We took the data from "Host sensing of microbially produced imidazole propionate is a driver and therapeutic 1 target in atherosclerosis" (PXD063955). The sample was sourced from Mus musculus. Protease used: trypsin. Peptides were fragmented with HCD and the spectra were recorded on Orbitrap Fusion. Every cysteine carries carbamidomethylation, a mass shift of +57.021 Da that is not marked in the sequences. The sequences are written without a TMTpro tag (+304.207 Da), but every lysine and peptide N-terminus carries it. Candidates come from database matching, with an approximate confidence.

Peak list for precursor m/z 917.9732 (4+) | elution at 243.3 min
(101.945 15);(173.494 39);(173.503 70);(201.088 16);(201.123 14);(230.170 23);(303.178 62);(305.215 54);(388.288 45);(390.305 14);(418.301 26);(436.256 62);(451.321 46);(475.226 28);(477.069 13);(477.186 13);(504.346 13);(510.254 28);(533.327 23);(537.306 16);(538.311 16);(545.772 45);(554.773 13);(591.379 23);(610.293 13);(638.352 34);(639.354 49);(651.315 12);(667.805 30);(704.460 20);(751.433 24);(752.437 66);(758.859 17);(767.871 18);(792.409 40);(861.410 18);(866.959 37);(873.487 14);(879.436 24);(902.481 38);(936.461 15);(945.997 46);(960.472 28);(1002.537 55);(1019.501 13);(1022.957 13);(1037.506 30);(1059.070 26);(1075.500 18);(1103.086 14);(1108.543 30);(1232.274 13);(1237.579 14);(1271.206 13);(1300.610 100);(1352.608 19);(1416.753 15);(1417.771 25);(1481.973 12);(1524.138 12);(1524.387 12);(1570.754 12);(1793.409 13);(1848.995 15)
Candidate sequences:
* DLSGDSGTAEDLSLLSAKPQDVGTLDGDQR (0.99)
Mods: only the fixed ones | Chemical formula: C141[13C]14H256N38[15N]4O59 | Share of listed intensity explained: 44% | Species: Mus musculus | Observed mass: 3667.864 Da
Annotation: {"y2": 303.18, "intact tag": 305.22, "y4": 475.23, "b2": 533.33, "int(SAK)": 591.38, "int(LSAK)": 704.46, "b5": 792.41, "y8": 861.41, "y13²⁺": 866.96, "b6": 879.44, "y14²⁺": 902.48, "b7": 936.46, "y15²⁺": 946.00, "y9": 960.47, "y16²⁺": 1002.54, "b8-H2O": 1019.50, "b8": 1037.51, "y17²⁺": 1059.07, "y10": 1075.50, "b9": 1108.54, "b10": 1237.58, "y12": 1300.61, "b11": 1352.61}